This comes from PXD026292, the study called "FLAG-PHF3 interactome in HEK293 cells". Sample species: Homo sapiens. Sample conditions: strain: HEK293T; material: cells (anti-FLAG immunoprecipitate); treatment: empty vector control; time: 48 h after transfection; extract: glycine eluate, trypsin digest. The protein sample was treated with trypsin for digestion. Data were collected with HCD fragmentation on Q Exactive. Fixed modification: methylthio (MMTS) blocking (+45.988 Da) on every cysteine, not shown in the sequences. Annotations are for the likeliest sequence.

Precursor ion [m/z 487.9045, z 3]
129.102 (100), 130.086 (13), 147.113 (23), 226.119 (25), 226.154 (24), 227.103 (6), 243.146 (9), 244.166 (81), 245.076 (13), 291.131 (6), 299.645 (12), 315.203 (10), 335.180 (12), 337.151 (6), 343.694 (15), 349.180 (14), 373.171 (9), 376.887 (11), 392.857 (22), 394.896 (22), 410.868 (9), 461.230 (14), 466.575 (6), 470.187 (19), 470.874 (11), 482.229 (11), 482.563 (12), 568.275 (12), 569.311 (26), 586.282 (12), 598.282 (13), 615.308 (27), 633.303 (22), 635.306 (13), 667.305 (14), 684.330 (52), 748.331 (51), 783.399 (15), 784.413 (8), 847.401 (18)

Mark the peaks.
y(1)-H2O at 129.102, y(1)-NH3 at 130.086, y(1) at 147.113, b(2)-H2O at 226.119, y(2)-H2O at 226.154, b(2)-NH3 at 227.103, internal NK at 243.146, y(2) at 244.166, internal DE at 245.076, b(5)-NH3^2+ at 299.645, y(3) at 315.203, b(6)-NH3^2+ at 349.180, b(3) at 373.171, precursor-CH4SO^3+ at 466.575, b(4)-NH3 at 470.187, precursor-NH3^3+ at 482.229, precursor-NH3^3+ isotope at 482.563, b(5)-NH3 at 598.282, b(5) at 615.308, y(6) at 633.303, y(12)-CH4SO^2+ at 635.306, y(12)^2+ at 667.305, y(7)-CH4SO at 684.330, y(7) at 748.331, y(8)-CH4SO at 783.399, y(8) at 847.401

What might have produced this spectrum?
KDENKVDGM[Oxidation]NAPK (high)